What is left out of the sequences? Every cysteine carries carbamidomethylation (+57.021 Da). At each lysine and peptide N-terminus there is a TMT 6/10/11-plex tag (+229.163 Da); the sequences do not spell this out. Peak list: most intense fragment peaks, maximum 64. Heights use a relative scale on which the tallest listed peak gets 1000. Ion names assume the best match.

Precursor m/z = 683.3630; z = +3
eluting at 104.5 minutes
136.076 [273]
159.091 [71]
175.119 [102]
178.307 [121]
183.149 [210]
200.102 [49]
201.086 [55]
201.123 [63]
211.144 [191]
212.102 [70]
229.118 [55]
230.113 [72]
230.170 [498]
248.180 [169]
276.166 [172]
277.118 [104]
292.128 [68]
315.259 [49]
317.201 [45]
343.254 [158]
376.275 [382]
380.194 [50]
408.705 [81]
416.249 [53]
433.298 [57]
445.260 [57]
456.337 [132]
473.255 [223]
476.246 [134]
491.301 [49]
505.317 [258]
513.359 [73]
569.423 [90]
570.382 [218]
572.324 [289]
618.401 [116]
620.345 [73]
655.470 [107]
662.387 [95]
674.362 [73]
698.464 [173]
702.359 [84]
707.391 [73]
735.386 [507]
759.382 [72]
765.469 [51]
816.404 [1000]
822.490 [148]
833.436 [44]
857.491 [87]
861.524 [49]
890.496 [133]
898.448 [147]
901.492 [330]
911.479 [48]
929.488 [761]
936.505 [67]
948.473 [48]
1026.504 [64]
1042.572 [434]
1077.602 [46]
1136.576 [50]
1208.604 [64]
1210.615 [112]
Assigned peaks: y1 376.275; y2 505.317; y3 618.401; y4 765.469; y5 822.490; b3 473.255; b4 572.324; b5 735.386; b6 898.448; b7 1026.504; a3 445.260; a5 707.391; imm. Y 136.076; whole tag 230.170
Candidate: AGDVYYQAEGFLEK (confidence 0.99)
Modified residues: only the fixed ones
Calculated monoisotopic mass: 2047.0668 Da
Precursor mass error: +0.2 ppm
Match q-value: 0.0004
Source protein: Unconventional myosin-VIIb (Myo7b, Q99MZ6)
Protein's organism: Mus musculus
Neutral mass: 2047.067 Da
Peptide ends: one end was not made by the enzyme

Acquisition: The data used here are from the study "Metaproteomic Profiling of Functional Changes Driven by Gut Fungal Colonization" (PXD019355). The sample was sourced from Mus musculus. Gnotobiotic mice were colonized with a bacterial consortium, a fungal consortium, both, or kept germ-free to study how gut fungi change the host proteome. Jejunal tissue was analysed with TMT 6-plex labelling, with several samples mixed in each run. Experimental condition: material: jejunal tissue. Enzymatic digestion was performed using trypsin. Instrument: Orbitrap Fusion Lumos; fragmentation: HCD.